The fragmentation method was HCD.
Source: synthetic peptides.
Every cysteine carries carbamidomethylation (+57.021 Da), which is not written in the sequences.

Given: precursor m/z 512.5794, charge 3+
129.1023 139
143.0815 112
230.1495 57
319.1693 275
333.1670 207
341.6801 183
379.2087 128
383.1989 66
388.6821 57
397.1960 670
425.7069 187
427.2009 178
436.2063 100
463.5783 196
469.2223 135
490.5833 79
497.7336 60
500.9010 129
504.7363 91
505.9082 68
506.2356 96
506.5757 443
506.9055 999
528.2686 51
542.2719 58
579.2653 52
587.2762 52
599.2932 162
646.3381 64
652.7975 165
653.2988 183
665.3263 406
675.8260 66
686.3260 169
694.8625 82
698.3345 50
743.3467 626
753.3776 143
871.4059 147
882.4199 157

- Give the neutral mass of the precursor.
  (m/z − 1.00728) × 3 = 1534.716 Da.

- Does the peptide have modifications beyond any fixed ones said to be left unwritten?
  Negative.

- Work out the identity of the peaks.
  y3: 379.2087
y4: 542.2719
y5: 599.2932
y6: 686.3260
y7: 743.3467
y8: 871.4059
y8²⁺: 436.2063
y9²⁺: 504.7363
y11²⁺: 675.8260
b4: 528.2686
b5: 665.3263
b5²⁺: 333.1670
b6²⁺: 397.1960
b7²⁺: 425.7069
b8²⁺: 469.2223
b9²⁺: 497.7336
b10²⁺: 579.2653
b11²⁺: 652.7975
y8-H2O²⁺: 427.2009
b6-NH3²⁺: 388.6821
parent-H2O³⁺: 506.5757
parent-NH3³⁺: 506.9055
b11²⁺ M+1: 653.2988

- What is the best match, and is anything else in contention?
  GQRWHQGSGYFGR
Confidence in the match: near certain

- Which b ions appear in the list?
  b4, b5, b6, b7, b8, b9, b10 and b11.

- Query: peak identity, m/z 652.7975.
  Identity of m/z 652.7975: b11²⁺ - the first 11 residues (GQRWHQGSGYF), charge 2+.